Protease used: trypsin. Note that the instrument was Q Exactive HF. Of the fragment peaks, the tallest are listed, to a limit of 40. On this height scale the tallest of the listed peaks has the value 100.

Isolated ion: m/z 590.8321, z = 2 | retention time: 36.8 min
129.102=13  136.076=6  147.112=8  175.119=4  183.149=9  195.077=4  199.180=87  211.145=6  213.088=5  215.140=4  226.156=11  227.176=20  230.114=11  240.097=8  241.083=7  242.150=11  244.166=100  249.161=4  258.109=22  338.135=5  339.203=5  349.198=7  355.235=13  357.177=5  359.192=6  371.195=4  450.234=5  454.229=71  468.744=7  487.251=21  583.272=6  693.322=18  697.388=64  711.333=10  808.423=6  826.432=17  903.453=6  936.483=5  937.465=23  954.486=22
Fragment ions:
ion	m/z
y1	147.11
y2	244.17
y3	359.19
y5	487.25
y7	697.39
y7^2+	349.20
y8	826.43
y9	954.49
b2	227.18
b3	355.24
y1-H2O	129.10
y2-H2O	226.16
y8-H2O	808.42
y9-H2O	936.48
y9-NH3	937.47
y9-H2O^2+	468.74
a2	199.18
int PI-CO	183.15
int PI	211.15
int DP	213.09
int QE-CO	230.11
int QE-H2O	240.10
int IQ	242.15
int QE	258.11
int PIGA	339.20
int IGAD	357.18
int IQE	371.20
int PIGAD	454.23
Putative peptide: LIQEPIGADPK
Match confidence: confident, 99%
Molecular formula: C53H89N13O17 | Precursor error: -0.2 ppm | Cleavages seen: 7 of 10 | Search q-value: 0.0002 | Measured neutral mass: 1179.650 Da | Residues the ladder does not order: P5-I6, G7-A8